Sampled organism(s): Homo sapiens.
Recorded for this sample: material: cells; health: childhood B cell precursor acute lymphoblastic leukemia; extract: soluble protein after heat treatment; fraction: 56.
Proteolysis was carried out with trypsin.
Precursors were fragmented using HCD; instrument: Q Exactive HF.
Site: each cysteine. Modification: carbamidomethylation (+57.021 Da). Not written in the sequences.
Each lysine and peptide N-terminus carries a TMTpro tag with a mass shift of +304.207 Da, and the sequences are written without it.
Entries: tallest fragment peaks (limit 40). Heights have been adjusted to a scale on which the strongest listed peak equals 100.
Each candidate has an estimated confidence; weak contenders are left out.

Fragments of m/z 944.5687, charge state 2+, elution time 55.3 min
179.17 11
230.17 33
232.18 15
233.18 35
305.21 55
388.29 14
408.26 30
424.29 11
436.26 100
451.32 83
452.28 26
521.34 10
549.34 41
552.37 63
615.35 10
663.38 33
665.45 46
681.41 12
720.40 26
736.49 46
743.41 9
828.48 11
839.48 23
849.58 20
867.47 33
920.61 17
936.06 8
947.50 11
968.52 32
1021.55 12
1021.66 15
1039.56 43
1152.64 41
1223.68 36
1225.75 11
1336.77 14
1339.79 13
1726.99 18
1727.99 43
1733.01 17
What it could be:
1. MINGFTALALTK (confidence 99%)
Intensity explained: 76%
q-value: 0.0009
Precursor neutral mass: 1887.123 Da
Residues whose order the peaks leave open: none
Assigned peaks:
305.21 → tag ion
408.26 → a1+
436.26 → b1+
451.32 → y1+
521.34 → a2+
549.34 → b2+
552.37 → y2+
663.38 → b3+
665.45 → y3+
720.40 → b4+
736.49 → y4+
839.48 → a5+
849.58 → y5+
867.47 → b5+
920.61 → y6+
936.06 → p-NH3++
968.52 → b6+
1021.55 → b7-H2O+
1021.66 → y7+
1039.56 → b7+
1152.64 → b8+
1223.68 → b9+
1225.75 → y9+
1336.77 → b10+
1339.79 → y10+